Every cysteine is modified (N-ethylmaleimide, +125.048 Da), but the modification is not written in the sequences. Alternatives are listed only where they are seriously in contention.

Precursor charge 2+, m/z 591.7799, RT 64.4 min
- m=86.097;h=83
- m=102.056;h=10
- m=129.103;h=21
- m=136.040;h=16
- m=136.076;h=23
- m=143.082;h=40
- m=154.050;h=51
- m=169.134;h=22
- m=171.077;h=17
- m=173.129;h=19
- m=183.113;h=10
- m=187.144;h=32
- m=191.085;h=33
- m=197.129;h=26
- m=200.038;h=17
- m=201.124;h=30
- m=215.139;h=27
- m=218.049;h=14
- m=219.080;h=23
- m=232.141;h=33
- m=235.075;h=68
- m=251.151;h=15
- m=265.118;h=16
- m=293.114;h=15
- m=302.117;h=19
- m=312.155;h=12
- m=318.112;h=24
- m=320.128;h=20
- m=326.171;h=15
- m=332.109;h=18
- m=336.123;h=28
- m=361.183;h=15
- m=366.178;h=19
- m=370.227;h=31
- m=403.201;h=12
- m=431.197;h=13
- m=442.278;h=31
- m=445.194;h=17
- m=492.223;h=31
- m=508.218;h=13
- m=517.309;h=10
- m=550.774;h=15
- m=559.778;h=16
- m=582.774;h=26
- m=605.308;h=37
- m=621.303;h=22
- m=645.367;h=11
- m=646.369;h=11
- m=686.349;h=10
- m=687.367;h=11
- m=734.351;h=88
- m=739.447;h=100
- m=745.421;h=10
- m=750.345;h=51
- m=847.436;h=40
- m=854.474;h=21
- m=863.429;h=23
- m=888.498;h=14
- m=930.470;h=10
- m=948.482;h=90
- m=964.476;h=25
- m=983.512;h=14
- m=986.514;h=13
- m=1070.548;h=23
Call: SM[Oxidation]TIEIMEGR
Assignment confidence: confident
Formula: C47H83N13O18S2
Calculated monoisotopic mass: 1181.5420 Da
Precursor error: +2.7 ppm
Share of listed intensity explained: 38%
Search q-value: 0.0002
Protein match: Succinate dehydrogenase [ubiquinone] flavoprotein subunit, mitochondrial (SdhA, Q94523)
Organism: Drosophila melanogaster
Precursor neutral mass: 1181.545 Da
Labelled peaks:
86.097 → immonium L/I
102.056 → immonium E
171.077 → b2-CH4SO
232.141 → y2
235.075 → b2
318.112 → b3-H2O
336.123 → b3
361.183 → y3
431.197 → b4-H2O
492.223 → y4
559.778 → prec-CH4SO++
582.774 → prec-H2O++
605.308 → y5
734.351 → y6
847.436 → y7
930.470 → y8-H2O
948.482 → y8
Probably mixed in: ISEDPSLPVAR, charge 2, m/z 592.32; its peaks: b2 201.124, y4 442.278, b4 445.194, y7 739.447, y8 854.474, y9 983.512, y10 1070.548

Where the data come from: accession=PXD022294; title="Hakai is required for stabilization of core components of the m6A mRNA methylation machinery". Biological source: Drosophila melanogaster. Conditions of this sample: strain: S2R+; material: cells; silac mix: Hakai knockdown (heavy) vs lacZ control knockdown (light), forward. Digestion protease: trypsin. MS instrument: Q Exactive Plus | fragmentation: HCD.